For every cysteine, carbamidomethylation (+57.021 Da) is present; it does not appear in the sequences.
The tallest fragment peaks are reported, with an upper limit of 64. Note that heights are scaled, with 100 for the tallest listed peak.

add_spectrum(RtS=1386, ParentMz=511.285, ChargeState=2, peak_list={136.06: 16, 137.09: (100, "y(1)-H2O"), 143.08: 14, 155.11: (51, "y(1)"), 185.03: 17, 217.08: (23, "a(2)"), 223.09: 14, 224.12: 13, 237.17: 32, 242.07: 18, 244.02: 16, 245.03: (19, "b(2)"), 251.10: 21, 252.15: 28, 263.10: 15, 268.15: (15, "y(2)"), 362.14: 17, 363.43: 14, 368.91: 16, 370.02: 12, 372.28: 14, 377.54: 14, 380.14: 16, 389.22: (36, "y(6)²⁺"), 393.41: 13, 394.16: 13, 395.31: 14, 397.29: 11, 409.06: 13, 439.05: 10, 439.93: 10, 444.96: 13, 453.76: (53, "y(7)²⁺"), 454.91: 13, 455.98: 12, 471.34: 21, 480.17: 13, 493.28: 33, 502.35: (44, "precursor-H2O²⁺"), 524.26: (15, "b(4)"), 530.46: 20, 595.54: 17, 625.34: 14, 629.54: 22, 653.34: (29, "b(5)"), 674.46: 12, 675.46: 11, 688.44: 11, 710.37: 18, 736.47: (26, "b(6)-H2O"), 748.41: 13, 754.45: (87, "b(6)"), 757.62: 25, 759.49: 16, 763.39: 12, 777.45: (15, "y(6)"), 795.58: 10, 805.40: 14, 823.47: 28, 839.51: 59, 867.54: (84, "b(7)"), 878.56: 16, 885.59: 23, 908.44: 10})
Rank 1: DELR[Label:13C(6)15N(4)]ETLK[Label:13C(6)15N(2)], confident
Modifications: a heavy SILAC label on R4 and a heavy SILAC label on K8
Protein match: Alanine--tRNA ligase, cytoplasmic (AARS1, P49588)
Protein positions: 813-820
Protein's organism: Homo sapiens
Observed mass: 1020.555 Da
Order not fixed by the main ion series: L3-R4

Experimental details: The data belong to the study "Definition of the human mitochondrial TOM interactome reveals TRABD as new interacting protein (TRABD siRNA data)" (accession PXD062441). Taxon: Homo sapiens. Recorded for this sample: strain: HEK293 Flp-In T-REx; material: whole cell lysate; medium: SILAC DMEM high glucose with 10% dialyzed FBS; time: 72 h after siRNA transfection; silac mix: TRABD siRNA versus non-targeting siRNA. The enzyme used for digestion was trypsin. MS/MS on Orbitrap Ascend, fragmentation by HCD. Fragment m/z values are accurate only to about 0.5.